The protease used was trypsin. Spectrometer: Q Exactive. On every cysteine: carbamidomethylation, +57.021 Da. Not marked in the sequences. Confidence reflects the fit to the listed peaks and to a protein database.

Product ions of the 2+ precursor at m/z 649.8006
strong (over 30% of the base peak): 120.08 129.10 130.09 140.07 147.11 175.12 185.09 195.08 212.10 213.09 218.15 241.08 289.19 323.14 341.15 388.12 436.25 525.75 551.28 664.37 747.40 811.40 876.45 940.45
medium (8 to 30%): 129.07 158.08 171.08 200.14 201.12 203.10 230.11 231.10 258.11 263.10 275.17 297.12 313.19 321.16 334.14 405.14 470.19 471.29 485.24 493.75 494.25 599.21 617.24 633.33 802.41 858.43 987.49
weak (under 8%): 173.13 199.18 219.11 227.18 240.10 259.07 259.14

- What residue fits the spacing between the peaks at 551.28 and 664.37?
  The difference is 113.09, which corresponds to leucine or isoleucine (L/I), residue mass 113.08.

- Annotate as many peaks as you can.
  147.11 -> y1; 218.15 -> y2; 289.19 -> y3; 436.25 -> y4; 551.28 -> y5; 664.37 -> y6; 811.40 -> y7; 940.45 -> y8; 231.10 -> b2; 129.10 -> y1-H2O; 130.09 -> y1-NH3; 200.14 -> y2-H2O; 201.12 -> y2-NH3; 747.40 -> y7-CH4SO; 876.45 -> y8-CH4SO; 525.75 -> y9-H2O²⁺; 213.09 -> b2-H2O; 341.15 -> b3-H2O; 470.19 -> b4-H2O; 203.10 -> a2; 212.10 -> internal TQ-H2O; 219.11 -> internal FA; 230.11 -> internal TQ; 240.10 -> internal QE-H2O; 258.11 -> internal QE; 263.10 -> internal DF; 334.14 -> internal DFA; 120.08 -> imm. F

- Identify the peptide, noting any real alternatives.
  ETQEM(+15.99)LDFAAK (very high)

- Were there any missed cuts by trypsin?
  No site was missed.

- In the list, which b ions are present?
  b2.

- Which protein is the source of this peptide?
  Enoyl reductase (ER) domain-containing protein (A0A3Q7IRF9), residues 307 to 317 (shared; other genes: 2).